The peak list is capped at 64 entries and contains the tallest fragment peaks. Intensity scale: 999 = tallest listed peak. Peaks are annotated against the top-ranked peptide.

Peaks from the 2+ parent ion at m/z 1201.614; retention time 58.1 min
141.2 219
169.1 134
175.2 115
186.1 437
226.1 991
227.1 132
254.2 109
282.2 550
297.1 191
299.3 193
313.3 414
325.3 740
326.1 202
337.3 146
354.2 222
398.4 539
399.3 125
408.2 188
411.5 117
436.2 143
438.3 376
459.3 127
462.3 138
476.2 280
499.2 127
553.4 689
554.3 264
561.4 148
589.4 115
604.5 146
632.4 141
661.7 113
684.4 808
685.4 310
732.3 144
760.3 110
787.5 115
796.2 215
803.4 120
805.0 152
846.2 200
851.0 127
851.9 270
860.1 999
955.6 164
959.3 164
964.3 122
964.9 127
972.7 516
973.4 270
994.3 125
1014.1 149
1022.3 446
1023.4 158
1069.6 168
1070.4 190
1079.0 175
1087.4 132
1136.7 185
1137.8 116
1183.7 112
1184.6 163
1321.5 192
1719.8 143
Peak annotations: b2-17 (282.2); b2 (299.3); b3 (398.4); b3 iso1 (399.3); y4 (459.3); b4 (561.4); a5 (604.5); b5 (632.4); y6 (684.4); y6 iso1 (685.4); b14^2 (796.2); b7 (803.4); b15^2 (860.1); b17^2 (972.7); b18^2 (1022.3); b9 (1069.6); b10 (1183.7)
Proposed sequence: LK(+57.02)VYAGNEHNHAAQQPQVLDI
Conf.: 70%
Lower-ranked matches: something else (30%)
Neutral mass: 2401.213 Da

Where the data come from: Sample details: organism: Salmonella enterica serovar Typhimurium; material: cells; medium: M9CA medium with glucose. The sample was digested using trypsin. Mass spectrometer: Orbitrap Fusion Lumos. Fragment m/z values are accurate only to about 0.5.